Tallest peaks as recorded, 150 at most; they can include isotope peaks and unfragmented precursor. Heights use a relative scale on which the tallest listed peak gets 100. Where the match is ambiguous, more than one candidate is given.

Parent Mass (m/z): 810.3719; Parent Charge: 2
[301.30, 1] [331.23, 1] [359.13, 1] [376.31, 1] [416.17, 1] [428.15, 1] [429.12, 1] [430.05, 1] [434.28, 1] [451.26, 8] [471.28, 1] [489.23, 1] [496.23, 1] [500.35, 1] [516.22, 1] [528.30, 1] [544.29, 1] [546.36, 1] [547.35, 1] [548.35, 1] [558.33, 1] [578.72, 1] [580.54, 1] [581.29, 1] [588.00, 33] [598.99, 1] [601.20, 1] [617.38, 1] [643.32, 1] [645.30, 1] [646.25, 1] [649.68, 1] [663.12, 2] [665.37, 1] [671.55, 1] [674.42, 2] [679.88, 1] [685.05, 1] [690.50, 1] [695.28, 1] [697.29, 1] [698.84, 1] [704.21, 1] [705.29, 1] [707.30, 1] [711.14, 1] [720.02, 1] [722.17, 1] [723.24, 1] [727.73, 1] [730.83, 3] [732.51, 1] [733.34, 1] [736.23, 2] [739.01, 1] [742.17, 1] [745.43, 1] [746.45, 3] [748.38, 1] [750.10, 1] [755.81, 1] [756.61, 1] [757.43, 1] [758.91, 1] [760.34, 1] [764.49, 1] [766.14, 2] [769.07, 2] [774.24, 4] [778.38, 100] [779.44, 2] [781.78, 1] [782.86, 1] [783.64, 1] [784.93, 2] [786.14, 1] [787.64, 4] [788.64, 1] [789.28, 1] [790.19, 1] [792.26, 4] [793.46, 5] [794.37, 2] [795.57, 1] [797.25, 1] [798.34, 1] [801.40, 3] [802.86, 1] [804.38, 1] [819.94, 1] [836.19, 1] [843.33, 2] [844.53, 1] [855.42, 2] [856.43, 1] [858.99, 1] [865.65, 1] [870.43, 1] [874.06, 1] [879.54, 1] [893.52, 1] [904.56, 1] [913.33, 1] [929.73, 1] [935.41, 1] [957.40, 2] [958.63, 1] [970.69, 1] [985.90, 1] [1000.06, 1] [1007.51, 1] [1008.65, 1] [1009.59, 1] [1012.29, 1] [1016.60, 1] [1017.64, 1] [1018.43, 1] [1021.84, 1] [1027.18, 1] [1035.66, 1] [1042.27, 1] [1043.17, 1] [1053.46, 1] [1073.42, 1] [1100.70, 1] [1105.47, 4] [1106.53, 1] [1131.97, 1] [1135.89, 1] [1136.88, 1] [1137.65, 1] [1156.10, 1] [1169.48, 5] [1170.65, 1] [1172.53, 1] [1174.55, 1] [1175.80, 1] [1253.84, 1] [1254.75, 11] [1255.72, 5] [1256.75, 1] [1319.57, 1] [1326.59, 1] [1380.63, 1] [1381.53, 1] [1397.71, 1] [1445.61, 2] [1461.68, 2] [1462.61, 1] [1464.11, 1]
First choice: (tmt)-AM(ox)VC(cam)YSPDFER
How sure: more likely than not, 65%
Fragment annotation: [(451.26, "y3"), (1169.48, "b8"), (801.40, "parent-H2O++"), (1170.65, "b8 isotope")]

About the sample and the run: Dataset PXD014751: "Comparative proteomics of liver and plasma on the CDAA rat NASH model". This sample is of Rattus norvegicus origin. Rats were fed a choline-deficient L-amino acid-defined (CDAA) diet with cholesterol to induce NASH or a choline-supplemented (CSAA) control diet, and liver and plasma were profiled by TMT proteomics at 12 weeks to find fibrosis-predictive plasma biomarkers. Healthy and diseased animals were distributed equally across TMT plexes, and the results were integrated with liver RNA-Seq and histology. For digestion, trypsin was used. Fragmentation was carried out by CID, with Orbitrap Fusion Lumos as the instrument. Fragments were measured at unit resolution, so match them within 0.5 m/z.